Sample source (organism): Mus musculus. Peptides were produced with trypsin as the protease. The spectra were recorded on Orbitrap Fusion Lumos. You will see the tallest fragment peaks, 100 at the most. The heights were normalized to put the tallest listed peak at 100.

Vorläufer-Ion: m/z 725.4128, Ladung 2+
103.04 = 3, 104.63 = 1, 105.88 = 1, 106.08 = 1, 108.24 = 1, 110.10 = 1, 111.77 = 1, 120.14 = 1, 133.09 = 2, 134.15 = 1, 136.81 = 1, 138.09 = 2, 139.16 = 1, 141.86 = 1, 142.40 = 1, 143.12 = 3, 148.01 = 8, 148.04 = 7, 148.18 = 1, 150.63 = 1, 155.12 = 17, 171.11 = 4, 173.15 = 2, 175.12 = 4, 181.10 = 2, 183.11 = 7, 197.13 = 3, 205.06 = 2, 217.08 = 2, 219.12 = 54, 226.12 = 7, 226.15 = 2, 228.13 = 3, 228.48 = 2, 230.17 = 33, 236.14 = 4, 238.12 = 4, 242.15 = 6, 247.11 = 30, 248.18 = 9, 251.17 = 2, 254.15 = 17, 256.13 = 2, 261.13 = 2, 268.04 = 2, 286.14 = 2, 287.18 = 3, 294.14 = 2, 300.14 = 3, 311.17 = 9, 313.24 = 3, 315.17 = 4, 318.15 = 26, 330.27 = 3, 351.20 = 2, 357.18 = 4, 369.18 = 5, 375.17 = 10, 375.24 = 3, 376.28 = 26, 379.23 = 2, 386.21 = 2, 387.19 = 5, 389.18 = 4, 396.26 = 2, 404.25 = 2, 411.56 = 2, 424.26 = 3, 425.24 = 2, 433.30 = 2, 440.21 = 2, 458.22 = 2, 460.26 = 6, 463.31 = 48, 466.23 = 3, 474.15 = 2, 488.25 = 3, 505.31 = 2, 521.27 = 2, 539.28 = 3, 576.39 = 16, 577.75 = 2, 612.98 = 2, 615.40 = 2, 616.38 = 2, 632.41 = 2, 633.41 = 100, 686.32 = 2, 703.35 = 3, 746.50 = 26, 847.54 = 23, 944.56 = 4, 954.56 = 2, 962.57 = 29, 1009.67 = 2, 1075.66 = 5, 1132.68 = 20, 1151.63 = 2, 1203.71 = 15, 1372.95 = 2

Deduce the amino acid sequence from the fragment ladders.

Precursor m/z 725.4128, charge 2+, neutral mass 1448.811 Da.

Start at 19.018 (water plus a proton) and follow the y series from the C-terminus:
y1 376.28: +357.26 = K(+229.16)
y2 463.31: +87.03 = S
y3 576.39: +113.08 = L/I
y4 633.41: +57.02 = G
y5 746.50: +113.09 = L/I
y6 847.54: +101.04 = T
y7 962.57: +115.03 = D
y8 1075.66: +113.09 = L/I
y9 1132.68: +57.02 = G
y10 1203.71: +71.03 = A
Final y -> MH+: 246.11 = a gap consistent with M(+15.99) + V

b ions, from the N-terminus, starting at a proton (1.007):
b2 247.11: +246.10 = a gap consistent with M(+15.99) + V
b3 318.15: +71.04 = A
b4 375.17: +57.02 = G
b5 488.25: +113.08 = L/I

Result: <246.10>AGLDTLGLSK(tmt), incomplete where a mass is shown. Any L could be I.

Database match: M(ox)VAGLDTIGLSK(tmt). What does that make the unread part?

M(ox)V weighs 246.104, for the gap of 246.10.
Whole peptide: calculated 1448.811 Da, measured 1448.811.

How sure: 99%
Fragment assignments:
  143.12 int VA-CO
  171.11 int VA
  183.11 b2-CH4SO
  217.08 int DT
  219.12 a2
  228.13 int VAG
  230.17 whole tag
  242.15 int AGL
  247.11 b2
  254.15 b3-CH4SO
  286.14 int GLD
  300.14 b3-H2O
  311.17 b4-CH4SO
  318.15 b3
  357.18 int AGLD
  375.17 b4
  376.28 y1
  387.19 int GLDT
  424.26 b5-CH4SO
  460.26 a5
  463.31 y2
  488.25 b5
  539.28 b6-CH4SO
  576.39 y3
  615.40 y4-H2O
  633.41 y4
  686.32 b7-H2O
  746.50 y5
  847.54 y6
  944.56 y7-H2O
  962.57 y7
  1075.66 y8
  1132.68 y9
  1203.71 y10